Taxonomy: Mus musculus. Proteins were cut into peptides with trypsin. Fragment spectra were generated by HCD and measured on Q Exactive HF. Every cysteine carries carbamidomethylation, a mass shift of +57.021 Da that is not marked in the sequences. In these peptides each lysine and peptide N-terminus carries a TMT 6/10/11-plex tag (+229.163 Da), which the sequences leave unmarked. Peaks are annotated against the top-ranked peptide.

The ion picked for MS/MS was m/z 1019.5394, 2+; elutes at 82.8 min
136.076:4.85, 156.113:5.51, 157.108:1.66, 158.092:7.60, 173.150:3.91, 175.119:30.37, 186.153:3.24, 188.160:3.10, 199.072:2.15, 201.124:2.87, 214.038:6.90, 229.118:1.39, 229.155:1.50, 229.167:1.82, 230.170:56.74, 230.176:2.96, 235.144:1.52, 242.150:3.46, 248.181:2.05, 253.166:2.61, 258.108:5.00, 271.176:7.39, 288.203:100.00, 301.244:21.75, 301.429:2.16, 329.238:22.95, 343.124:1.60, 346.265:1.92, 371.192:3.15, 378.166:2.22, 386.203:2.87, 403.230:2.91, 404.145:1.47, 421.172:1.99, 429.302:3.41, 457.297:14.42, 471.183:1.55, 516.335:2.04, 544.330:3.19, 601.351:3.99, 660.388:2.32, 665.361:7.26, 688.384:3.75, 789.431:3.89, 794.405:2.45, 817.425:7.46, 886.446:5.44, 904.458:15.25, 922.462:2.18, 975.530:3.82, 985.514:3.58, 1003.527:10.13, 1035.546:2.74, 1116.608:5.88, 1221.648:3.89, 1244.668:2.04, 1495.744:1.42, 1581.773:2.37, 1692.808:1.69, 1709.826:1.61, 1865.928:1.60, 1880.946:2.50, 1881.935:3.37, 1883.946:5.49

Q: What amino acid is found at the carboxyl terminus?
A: Residue: arginine (R).

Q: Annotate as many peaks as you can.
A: 175.119 (y1 +R), 288.203 (y2 +L), 403.230 (y3 +D), 665.361 (y5 +YV), 794.405 (y6 +E), 922.462 (y7 +Q), 1035.546 (y8 +I), 1221.648 (y10 +SV), 1581.773 (y14), 1709.826 (y15 +Q), 329.238 (b1 +V), 457.297 (b2 +Q), 544.330 (b3 +S), 601.351 (b4 +G), 688.384 (b5 +S), 817.425 (b6 +E), 904.458 (b7 +S), 1003.527 (b8 +V), 1116.608 (b9 +I), 1244.668 (b10 +Q), 157.108 (y1-H2O), 158.092 (y1-NH3), 271.176 (y2-NH3), 386.203 (y3-NH3), 1692.808 (y15-NH3), 886.446 (b7-H2O), 985.514 (b8-H2O), 301.244 (a1), 429.302 (a2), 516.335 (a3), 660.388 (a5), 789.431 (a6), 975.530 (a8), 201.124 (internal-DL-CO), 229.118 (internal-DL), 242.150 (internal-IQ), 258.108 (internal-QE), 371.192 (internal-IQE), 378.166 (internal-YVD), 421.172 (internal-QEY), 136.076 (Y immonium), 230.170 (cleaved tag)

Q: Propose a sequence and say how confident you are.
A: VQSGSESVIQEYVDLR
Confidence: 99%

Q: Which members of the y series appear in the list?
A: y1, y2, y3, y5, y6, y7, y8, y10, y14 and y15.

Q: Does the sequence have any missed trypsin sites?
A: It has none.